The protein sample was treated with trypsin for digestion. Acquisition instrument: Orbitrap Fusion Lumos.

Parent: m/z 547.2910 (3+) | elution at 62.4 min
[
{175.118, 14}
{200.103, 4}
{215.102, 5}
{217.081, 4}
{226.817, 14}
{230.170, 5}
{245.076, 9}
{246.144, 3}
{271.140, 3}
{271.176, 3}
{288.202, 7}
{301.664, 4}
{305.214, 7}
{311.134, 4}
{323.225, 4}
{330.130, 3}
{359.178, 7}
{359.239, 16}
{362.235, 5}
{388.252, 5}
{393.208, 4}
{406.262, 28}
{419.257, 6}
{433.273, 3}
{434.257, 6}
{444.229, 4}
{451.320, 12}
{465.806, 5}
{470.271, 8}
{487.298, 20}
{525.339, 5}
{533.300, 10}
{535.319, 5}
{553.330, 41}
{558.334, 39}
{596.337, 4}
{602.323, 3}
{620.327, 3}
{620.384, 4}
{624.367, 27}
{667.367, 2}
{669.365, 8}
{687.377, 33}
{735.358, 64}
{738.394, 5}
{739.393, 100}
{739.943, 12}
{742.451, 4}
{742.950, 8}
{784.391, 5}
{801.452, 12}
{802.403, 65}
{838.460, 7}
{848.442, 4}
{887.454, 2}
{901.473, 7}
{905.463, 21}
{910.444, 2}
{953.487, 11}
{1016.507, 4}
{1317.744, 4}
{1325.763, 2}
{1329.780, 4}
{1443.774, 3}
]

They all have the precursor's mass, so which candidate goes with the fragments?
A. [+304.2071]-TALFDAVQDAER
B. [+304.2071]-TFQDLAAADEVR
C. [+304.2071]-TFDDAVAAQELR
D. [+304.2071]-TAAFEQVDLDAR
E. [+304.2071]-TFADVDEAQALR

Candidate E. Series b and y, matched ions: 3 for A, 3 for B, 6 for C, 2 for D and 15 for E.

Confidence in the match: 99%
Explained peaks:
739.393	b4
802.403	y7
553.330	b2
558.334	y5
687.377	y6
406.262	b1
624.367	b3
487.298	y4
359.239	y3
175.118	y1
953.487	b6
245.076	internal DE
470.271	y4-NH3
669.365	y6-H2O
305.214	whole tag
901.473	y8
838.460	b5
288.202	y2
215.102	internal DV
784.391	y7-H2O
535.319	b2-H2O
525.339	a2
1016.507	y9
217.081	internal DE-CO
200.103	internal AQ
330.130	internal DVD
271.140	internal AQA
271.176	y2-NH3